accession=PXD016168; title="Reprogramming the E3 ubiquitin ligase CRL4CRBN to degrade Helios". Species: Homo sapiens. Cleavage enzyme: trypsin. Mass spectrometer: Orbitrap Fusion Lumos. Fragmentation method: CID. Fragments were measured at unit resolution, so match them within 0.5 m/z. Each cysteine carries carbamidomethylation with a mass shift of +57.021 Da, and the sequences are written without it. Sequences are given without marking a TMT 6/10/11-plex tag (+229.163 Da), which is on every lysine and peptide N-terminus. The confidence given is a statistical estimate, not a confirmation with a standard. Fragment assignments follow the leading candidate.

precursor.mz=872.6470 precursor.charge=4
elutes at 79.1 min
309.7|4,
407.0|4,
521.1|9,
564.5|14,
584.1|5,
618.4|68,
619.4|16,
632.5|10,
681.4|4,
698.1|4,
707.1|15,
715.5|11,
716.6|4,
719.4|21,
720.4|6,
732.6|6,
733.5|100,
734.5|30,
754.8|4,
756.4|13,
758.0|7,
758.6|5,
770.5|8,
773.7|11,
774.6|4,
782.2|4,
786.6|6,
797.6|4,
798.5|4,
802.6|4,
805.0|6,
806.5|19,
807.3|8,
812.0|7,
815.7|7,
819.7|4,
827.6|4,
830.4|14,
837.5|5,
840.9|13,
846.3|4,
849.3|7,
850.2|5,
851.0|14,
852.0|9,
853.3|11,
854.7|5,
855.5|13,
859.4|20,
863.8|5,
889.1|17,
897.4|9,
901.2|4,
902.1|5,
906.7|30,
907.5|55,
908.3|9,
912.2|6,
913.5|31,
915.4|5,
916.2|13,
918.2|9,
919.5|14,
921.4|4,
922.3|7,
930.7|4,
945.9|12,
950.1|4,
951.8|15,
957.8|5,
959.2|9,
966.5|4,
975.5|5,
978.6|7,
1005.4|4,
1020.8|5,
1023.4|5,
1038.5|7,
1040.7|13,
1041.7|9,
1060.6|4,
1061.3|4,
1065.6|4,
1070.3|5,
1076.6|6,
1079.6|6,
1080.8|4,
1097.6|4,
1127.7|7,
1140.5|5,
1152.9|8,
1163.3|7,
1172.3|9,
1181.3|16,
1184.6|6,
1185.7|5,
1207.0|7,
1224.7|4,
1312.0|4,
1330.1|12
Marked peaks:
ion	m/z
b8^2+	521.1
b9^2+	564.5
y5	618.4
y5 13C	619.4
b4	632.5
b5-H2O	715.5
b5-H2O 13C	716.6
y6	719.4
y6 13C	720.4
b5	733.5
b5 13C	734.5
y7	806.5
y7 13C	807.3
b16-H2O^2+	906.7
y8	907.5
b17^2+	959.2
y9	978.6
b8	1040.7
b8 13C	1041.7
y10	1065.6
b9	1127.7
y23^2+	1181.3
b10	1184.6
b10 13C	1185.7
y24^2+	1224.7
y26^2+	1330.1
Best match: SVSETPPLSGNDTDSLSCDSGSSATSTPCVSR
Probability: 0.90
Mods: only the fixed ones | Chemical formula: C135[13C]4H228N39[15N]O60S2 | Precursor error: +0.7 ppm | Intensity explained: 48% | Bond coverage: 13 of 31 | Species: Homo sapiens